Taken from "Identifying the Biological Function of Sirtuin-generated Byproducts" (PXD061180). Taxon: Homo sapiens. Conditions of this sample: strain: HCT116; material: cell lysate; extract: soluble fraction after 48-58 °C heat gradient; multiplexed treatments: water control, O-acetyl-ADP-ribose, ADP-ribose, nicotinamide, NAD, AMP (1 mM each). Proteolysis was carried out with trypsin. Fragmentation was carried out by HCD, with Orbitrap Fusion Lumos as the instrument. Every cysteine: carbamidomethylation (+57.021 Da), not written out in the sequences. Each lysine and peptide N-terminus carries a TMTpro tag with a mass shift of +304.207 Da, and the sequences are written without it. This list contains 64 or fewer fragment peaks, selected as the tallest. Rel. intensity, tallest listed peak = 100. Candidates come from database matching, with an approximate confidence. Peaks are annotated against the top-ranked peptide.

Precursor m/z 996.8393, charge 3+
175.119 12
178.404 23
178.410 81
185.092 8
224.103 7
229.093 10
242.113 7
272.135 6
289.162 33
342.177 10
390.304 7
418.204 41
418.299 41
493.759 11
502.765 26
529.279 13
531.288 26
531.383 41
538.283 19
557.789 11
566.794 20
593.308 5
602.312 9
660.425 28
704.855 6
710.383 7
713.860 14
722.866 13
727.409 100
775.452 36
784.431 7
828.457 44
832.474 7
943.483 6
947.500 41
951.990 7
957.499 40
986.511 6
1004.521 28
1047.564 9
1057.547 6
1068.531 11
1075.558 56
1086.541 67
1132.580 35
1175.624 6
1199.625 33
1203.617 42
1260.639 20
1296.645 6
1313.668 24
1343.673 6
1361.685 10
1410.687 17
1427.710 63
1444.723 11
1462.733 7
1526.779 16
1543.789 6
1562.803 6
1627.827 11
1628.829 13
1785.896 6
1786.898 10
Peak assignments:
  175.119 y1
  289.162 y2
  418.204 y3
  531.288 y4
  727.409 y6
  828.457 y7
  957.499 y8
  1086.541 y9
  1199.625 y10
  1313.668 y11
  1427.710 y12
  1526.779 y13
  1627.827 y14
  1785.896 y16
  418.299 b1
  531.383 b2
  660.425 b3
  775.452 b4
  832.474 b5
  947.500 b6
  1004.521 b7
  1075.558 b8
  1132.580 b9
  1203.617 b10
  1260.639 b11
  1361.685 b12
  1462.733 b13
  272.135 y2-NH3
  710.383 y6-NH3
  1068.531 y9-H2O
  1296.645 y11-NH3
  1410.687 y12-NH3
  986.511 b7-H2O
  1057.547 b8-H2O
  1343.673 b12-H2O
  1444.723 b13-H2O
  1543.789 b14-H2O
  390.304 a1
  1047.564 a8
  1175.624 a10
  229.093 internal-NN
  342.177 internal-NNL
  1628.829 y14 iso1
  1786.898 y16 iso1
Peptide call: IIEDGDGAGAGTTVNNLEETPVIENR
Confidence: confident
Molecular formula: C119[13C]7H207N33[15N]2O48
Precursor mass error: -1.6 ppm
Intensity explained: 78%
Bond coverage: 24 of 25
From protein: Pericentriolar material 1 protein (PCM1, Q15154)
Residues: 1546-1571
Protein's organism: Homo sapiens
Measured neutral mass: 2987.496 Da
Stretches of unproven order: P21-V22